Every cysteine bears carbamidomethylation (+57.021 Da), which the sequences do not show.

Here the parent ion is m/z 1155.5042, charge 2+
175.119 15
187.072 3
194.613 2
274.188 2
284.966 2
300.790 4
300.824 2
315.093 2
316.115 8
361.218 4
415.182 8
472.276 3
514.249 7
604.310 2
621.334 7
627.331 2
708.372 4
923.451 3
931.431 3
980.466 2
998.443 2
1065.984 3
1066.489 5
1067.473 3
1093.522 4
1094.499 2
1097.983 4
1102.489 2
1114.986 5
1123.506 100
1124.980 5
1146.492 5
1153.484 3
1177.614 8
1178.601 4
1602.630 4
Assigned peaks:
- y1, 175.119
- b2, 187.072
- y2, 274.188
- b3, 316.115
- y3, 361.218
- b4, 415.182
- b5, 514.249
- y5-NH3, 604.310
- y5, 621.334
- b6, 627.331
- y6, 708.372
- y8, 923.451
- y20-CH4SO++, 1065.984
- y20-CH4SO++ iso1, 1066.489
- y10-CH4SO, 1093.522
- y20++, 1097.983
- prec-CH4SO++, 1123.506
- prec-H2O++, 1146.492
- b11, 1153.484
- b15, 1602.630
Candidate: DAEVVLCGGTESM[Oxidation]SQSPYSVR with a sodium ion in place of a proton (+21.982 Da) (unlocalised)
Match confidence: 0.90
Taxon: Rattus norvegicus

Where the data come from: Sample source (organism): Rattus norvegicus. Liver homogenized in sodium deoxycholate buffer, reduced/alkylated (TCEP, chloroacetamide), trypsin digested, SDB-RPS StageTip cleanup; nanoLC C18 120 min gradient, Q Exactive HF-X DDA top20 HCD positive mode; MaxQuant LFQ. Sample details: strain: Sprague-Dawley; material: liver; treatment: disulfiram; dose: 100 mg/kg body weight; medium: standard diet; time: 12 weeks. Cleavage enzyme: trypsin. Precursors were fragmented using HCD.